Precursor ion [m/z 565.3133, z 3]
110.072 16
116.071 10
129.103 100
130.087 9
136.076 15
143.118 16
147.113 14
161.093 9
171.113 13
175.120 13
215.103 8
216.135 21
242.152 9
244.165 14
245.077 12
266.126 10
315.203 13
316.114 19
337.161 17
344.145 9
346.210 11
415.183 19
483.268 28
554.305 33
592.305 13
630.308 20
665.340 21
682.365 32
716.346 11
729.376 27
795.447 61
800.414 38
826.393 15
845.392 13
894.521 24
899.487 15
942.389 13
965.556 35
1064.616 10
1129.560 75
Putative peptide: SKVDEAVAVLQAHQAK
Reliability: secure
Other possibilities: none close
Mods: none | Chemical formula: C73H124N22O24 | Monoisotopic mass: 1692.9159 Da | Precursor mass error: +1.3 ppm | Bonds covered: 11 of 15 | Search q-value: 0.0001 | Measured neutral mass: 1692.918 Da | Residues the ladder does not order: S1-K2, D4-A6, Q14-A15
Fragment ions: 129.103 = y1-H2O; 795.447 = y7; 800.414 = b8; 965.556 = y9; 554.305 = y5; 682.365 = y6; 483.268 = y4; 729.376 = b7; 894.521 = y8; 665.340 = y6-NH3; 216.135 = b2; 630.308 = b6; 316.114 = internal-DEA; 415.183 = internal-VDEA; 337.161 = internal-QAH; 143.118 = internal-AV-CO; 110.072 = H immonium; 899.487 = b9; 147.113 = y1; 171.113 = internal-AV; 315.203 = b3; 245.077 = internal-DE; 346.210 = y3; 1064.616 = y10; 266.126 = internal-HQ; 242.152 = internal-LQ; 344.145 = internal-VDE; 130.087 = y1-NH3; 215.103 = internal-VD

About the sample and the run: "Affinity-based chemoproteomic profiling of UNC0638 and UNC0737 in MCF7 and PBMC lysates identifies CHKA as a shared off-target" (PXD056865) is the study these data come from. Biological source: Homo sapiens. Experimental condition: strain: MCF7; material: whole cell lysate; extract: affinity pull-down on immobilised UNC0965 (biotinylated UNC0638). Cleavage enzyme: trypsin. Measurements were performed with Q Exactive as the instrument. Fragment peaks have been charge-reduced to 1+ wherever their charge could be determined.